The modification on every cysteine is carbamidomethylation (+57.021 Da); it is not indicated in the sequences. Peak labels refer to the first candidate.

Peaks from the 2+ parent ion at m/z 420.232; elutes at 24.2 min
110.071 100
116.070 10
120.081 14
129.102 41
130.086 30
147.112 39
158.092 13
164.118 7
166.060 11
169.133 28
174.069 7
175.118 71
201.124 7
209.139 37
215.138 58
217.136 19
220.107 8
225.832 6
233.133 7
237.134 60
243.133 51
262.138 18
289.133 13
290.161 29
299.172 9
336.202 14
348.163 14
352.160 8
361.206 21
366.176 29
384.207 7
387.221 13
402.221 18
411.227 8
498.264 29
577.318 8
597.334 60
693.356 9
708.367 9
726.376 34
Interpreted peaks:
110.071 imm H
129.102 y1-H2O
130.086 y1-NH3
147.112 y1
209.139 int. VH-CO
215.138 a2
237.134 int. VH
243.133 b2
262.138 y2
290.161 y5-H2O 2+
299.172 y5 2+
336.202 int. VHV
348.163 int. EVH-H2O
352.160 int. HVD
361.206 y3
366.176 int. EVH
411.227 prec-H2O 2+
498.264 y4
597.334 y5
693.356 b6
708.367 y6-H2O
726.376 y6
Best candidate: LEVHVDK (confidence 99%)
Modifications: none
Calculated monoisotopic mass: 838.4549 Da
Explained intensity: 73%
Bond coverage: 6 of 6
Protein: DnaJ homolog subfamily A member 2 (DNAJA2, O60884)
Protein positions: 217-223
Species: Homo sapiens
Precursor neutral mass: 838.449 Da
Cleavage: one end was not made by the enzyme
Order not shown by the fragments: none

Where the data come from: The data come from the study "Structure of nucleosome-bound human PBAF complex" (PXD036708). The sample originates from Homo sapiens. Sample conditions: strain: Expi293F; material: purified recombinant PBAF complex bound to acetylated nucleosome; treatment: DSS cross-linking with ADP-BeF3. Enzyme used for proteolysis: trypsin. MS/MS on Q Exactive, fragmentation by HCD.